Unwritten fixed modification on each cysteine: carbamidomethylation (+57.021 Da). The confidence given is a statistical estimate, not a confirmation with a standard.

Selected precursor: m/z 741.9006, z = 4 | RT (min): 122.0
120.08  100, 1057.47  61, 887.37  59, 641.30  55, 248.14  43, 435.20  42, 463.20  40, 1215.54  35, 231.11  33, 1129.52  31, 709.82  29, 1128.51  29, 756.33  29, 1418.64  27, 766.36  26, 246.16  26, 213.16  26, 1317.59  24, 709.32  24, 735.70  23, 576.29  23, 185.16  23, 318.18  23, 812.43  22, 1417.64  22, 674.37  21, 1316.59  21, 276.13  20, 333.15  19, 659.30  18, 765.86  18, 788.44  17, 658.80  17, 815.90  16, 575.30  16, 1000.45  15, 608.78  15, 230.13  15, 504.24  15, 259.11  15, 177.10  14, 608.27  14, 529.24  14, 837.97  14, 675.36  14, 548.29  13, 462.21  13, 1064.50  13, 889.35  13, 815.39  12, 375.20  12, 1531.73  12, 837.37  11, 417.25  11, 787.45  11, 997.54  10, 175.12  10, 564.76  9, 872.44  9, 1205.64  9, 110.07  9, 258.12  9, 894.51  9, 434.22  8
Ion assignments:
110.07,imm(H)
175.12,y1
788.44,y14^2
812.43,y7
837.37,b8
837.97,y15^2
894.51,y16^2
997.54,y9
1064.50,b10
Call: DSGHPETLINLIVLSQHLGKPPEVTNR, high, 90%
Elemental formula: C130H214N38O41
Mass error: -3.2 ppm
Bonds covered: 8 of 26
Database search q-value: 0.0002
Protein: Coatomer subunit epsilon (Cope, O89079)
Measured neutral mass: 2963.573 Da
Stretches of unproven order: D1-L8, I9-N10, L14-L18, G19-K20, P21-N26
Likely also present: QFGFIVLTTSAGIMDHEEAR, 3+, precursor 741.36. Ions: y2 246.16, b2 276.13, b3 333.15, y3 375.20, y5 641.30, y6 756.33, y7 887.37, y8 1000.45, y9 1057.47, y10 1128.51, y11 1215.54, y12 1316.59, y13 1417.64

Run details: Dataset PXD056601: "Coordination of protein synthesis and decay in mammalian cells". This one is from Mus musculus. Cleaved with trypsin. Which instrument and fragmentation? Orbitrap Exploris 480 and HCD.